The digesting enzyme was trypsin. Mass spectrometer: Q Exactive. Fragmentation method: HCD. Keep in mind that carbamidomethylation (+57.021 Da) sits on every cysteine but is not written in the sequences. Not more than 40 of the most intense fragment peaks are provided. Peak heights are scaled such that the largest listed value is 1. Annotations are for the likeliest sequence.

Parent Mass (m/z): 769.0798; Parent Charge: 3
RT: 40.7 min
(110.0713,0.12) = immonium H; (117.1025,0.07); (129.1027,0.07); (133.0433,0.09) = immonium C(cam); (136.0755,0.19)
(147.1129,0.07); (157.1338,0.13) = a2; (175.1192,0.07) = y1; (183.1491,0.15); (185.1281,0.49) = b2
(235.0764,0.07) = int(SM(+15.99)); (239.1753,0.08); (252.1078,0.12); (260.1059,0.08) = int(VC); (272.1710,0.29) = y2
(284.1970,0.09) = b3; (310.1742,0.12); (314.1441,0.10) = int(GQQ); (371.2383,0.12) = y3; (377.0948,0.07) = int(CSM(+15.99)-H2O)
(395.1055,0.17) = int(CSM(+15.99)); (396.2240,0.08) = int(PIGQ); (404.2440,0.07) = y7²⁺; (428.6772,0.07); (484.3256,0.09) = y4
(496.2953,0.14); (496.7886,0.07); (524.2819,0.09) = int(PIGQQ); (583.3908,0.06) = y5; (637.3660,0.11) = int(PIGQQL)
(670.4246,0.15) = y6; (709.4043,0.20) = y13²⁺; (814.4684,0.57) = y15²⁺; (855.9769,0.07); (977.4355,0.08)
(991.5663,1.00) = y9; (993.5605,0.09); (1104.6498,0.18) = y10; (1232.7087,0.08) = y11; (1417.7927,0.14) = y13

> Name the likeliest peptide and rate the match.
LAVCSM(+15.99)PIGQQLPSHSVIVPR
Match confidence: 99%

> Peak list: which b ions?
b2 and b3.

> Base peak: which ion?
m/z: 991.5663 | Ion: y9 | Description: the last 9 residues (PSHSVIVPR), charge 1+

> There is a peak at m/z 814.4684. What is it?
m/z 814.4684 is labelled y15²⁺, which refers to the last 15 residues (PIGQQLPSHSVIVPR), charge 2+.